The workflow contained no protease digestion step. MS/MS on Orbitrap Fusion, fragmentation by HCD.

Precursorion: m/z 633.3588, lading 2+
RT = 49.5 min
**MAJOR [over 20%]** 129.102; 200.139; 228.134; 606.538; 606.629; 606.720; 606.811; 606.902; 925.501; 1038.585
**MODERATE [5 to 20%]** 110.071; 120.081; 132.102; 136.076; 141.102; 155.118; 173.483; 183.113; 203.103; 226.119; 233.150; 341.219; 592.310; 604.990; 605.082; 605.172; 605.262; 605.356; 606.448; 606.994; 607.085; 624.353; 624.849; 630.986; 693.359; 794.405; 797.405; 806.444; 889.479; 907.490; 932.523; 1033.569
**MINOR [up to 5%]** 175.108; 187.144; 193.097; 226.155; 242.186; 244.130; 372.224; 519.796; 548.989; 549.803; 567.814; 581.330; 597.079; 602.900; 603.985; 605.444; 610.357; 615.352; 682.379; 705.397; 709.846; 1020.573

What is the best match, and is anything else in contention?
NLLKDKGYTTL 99%

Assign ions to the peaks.
132.102  y1
136.076  imm Y
200.139  a2
228.134  b2
233.150  y2
341.219  b3
372.224  internal KDK
519.796  y9(2+)
567.814  b10(2+)
624.353  prec-H2O(2+)
624.849  prec-NH3(2+)
682.379  y6
797.405  y7
907.490  y8-H2O
925.501  y8
932.523  b8
1020.573  y9-H2O
1033.569  b9
1038.585  y9

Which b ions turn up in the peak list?
b2, b3, b8, b9 and b10.

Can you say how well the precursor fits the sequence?
With a calculated m/z of 633.3586, the error comes to +0.3 ppm.

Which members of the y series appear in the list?
y1, y2, y6, y7, y8 and y9.

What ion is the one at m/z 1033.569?
m/z 1033.569 represents b9, namely the first 9 residues (NLLKDKGYT), charge 1+.